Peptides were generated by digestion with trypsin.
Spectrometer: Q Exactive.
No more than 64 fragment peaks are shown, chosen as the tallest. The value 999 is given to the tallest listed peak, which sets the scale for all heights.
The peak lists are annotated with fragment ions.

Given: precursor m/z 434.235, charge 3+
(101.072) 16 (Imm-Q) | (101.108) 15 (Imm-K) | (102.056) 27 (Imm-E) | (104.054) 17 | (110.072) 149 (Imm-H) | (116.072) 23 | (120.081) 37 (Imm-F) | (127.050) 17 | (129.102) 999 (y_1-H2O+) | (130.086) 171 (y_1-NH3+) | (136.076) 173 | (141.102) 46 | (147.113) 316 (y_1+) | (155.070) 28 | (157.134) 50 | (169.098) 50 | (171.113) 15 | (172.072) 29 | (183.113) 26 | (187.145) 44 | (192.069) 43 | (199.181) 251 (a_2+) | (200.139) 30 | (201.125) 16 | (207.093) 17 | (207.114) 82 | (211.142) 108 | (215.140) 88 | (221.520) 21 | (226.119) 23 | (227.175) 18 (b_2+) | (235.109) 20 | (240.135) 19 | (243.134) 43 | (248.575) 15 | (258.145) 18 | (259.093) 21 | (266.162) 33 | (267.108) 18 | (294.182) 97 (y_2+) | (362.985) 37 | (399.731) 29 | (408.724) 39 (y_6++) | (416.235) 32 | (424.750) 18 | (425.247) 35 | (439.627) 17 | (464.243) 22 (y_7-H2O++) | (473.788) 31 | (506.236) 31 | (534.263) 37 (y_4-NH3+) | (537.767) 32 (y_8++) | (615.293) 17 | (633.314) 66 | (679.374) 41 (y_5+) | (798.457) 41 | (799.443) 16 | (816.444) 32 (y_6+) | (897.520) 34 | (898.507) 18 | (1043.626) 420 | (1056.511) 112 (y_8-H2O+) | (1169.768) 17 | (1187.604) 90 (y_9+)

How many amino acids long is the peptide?
A total of 10 residues.

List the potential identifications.
  LIEEHKQEFK | 99%

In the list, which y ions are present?
y1, y2, y5, y6, y8 and y9.

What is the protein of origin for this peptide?
ATP-dependent helicase/deoxyribonuclease subunit B (addB, P23477), residues 99 to 108.

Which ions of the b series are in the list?
b2.